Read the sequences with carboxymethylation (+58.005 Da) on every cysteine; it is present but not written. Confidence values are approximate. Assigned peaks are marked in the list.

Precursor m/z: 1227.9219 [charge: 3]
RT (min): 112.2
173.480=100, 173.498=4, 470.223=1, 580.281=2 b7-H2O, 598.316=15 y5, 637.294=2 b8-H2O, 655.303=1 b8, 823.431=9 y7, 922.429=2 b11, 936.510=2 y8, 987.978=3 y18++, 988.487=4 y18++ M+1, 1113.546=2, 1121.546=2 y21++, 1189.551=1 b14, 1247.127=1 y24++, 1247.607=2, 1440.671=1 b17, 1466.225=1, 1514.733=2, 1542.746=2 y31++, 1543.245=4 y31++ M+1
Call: TGDAGPVGPP[Oxidation]GP[Oxidation]PGPPGPP[Oxidation]GPPSGGFDFSFLPQPPQEK [very weak] / TGDAGPVGP[Oxidation]PGPP[Oxidation]GPPGPP[Oxidation]GPPSGGFDFSFLPQPPQEK [very weak]
Neutral mass: 3680.744 Da

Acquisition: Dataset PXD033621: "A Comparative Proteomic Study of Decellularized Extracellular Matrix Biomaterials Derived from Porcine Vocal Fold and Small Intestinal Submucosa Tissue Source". The origin of the sample is Sus scrofa. Sample details: material: vocal fold; treatment: decellularized. Proteolysis: trypsin. Data acquired on Orbitrap Fusion.